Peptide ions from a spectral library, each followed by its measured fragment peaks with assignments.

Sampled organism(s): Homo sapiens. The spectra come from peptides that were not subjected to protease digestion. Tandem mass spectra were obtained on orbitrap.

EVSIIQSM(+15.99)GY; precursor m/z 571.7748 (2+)
[84.044,1131] immonium E-H2O
[84.082,959]
[86.097,10000] immonium L/I
[101.071,624] immonium Q
[102.055,1511] a1+
[120.081,3762]
[121.065,646]
[129.102,2157]
[132.102,458]
[136.076,4849] immonium Y
[140.071,755]
[154.050,1021]
[155.118,652]
[165.055,1329]
[166.086,562]
[173.129,1100]
[182.082,2964] y1+
[183.113,1927]
[185.093,916]
[187.108,421] internal VS
[187.144,305]
[193.097,1477]
[201.124,6304] a2+
[203.102,462]
[211.109,1054] b2-H2O+
[213.087,1065]
[218.048,562]
[218.888,674]
[221.129,552]
[226.118,795]
[229.119,1449] b2+
[235.075,1820] internal SM(+15.99)
[239.103,2986] y2+
[242.151,945] internal IQ
[243.137,776]
[280.130,696]
[292.097,614] internal SM(+15.99)G
[294.182,400]
[298.142,1849] b3-H2O+
[316.149,652] b3+
[328.097,587]
[346.108,316]
[363.130,533] internal QSM(+15.99)
[365.219,707]
[383.233,1041]
[386.136,1252] y3+
[393.213,748]
[403.129,579]
[411.224,1697] b4-H2O+
[429.235,702] b4+
[461.186,618]
[473.170,1514] y4+
[479.306,556]
[507.305,1026]
[583.221,781] y5-H2O+
[612.385,344]
[714.312,327] y6+
[755.407,593]
[799.361,397]
[911.312,567]
[929.326,1143]
[955.345,721]
[973.345,1428]
[991.364,580]
Certainty: 0.99